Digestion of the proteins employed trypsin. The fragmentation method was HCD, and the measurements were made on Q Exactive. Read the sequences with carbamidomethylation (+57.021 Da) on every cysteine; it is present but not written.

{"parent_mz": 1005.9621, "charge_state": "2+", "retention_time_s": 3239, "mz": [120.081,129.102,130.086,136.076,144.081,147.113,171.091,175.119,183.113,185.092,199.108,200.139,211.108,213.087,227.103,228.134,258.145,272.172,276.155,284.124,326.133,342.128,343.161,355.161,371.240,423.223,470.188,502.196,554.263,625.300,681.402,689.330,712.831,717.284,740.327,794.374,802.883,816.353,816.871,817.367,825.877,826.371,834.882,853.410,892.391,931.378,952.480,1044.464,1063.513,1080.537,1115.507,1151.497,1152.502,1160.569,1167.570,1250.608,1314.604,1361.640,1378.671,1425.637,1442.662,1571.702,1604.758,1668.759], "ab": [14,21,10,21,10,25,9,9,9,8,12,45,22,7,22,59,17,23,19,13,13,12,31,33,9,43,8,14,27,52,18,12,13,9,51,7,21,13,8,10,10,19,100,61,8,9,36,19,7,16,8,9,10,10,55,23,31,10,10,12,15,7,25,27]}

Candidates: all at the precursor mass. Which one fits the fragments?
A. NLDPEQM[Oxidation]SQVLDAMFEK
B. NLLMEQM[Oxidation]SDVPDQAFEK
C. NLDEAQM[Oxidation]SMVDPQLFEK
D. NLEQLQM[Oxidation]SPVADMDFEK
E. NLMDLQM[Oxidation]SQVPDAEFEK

A, which is NLDPEQM[Oxidation]SQVLDAMFEK.

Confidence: almost certain, 99%
Fragment annotation: 120.081 = imm(F), 129.102 = y1-H2O, 130.086 = y1-NH3, 147.113 = y1, 185.092 = int(DP-CO), 199.108 = int(PE-CO), 200.139 = a2, 211.108 = b2-NH3, 213.087 = int(DP), 227.103 = int(PE), 228.134 = b2, 258.145 = y2-H2O, 276.155 = y2, 326.133 = b3-NH3, 342.128 = int(DPE), 343.161 = b3, 355.161 = int(PEQ), 423.223 = y3, 470.188 = int(DPEQ), 502.196 = int(PEQM[Oxidation]), 554.263 = y4, 625.300 = y5, 712.831 = y12-H2O++, 717.284 = int(PEQM[Oxidation]SQ), 740.327 = y6, 802.883 = y14-CH4SO++, 825.877 = y14-H2O++, 826.371 = y14-NH3++, 834.882 = y14++, 853.410 = y7, 892.391 = y15++, 931.378 = b8, 952.480 = y8, 1063.513 = y9-NH3, 1080.537 = y9, 1167.570 = y10, 1250.608 = y11-CH4SO, 1314.604 = y11, 1378.671 = y12-CH4SO, 1425.637 = y12-NH3, 1442.662 = y12, 1571.702 = y13, 1604.758 = y14-CH4SO, 1668.759 = y14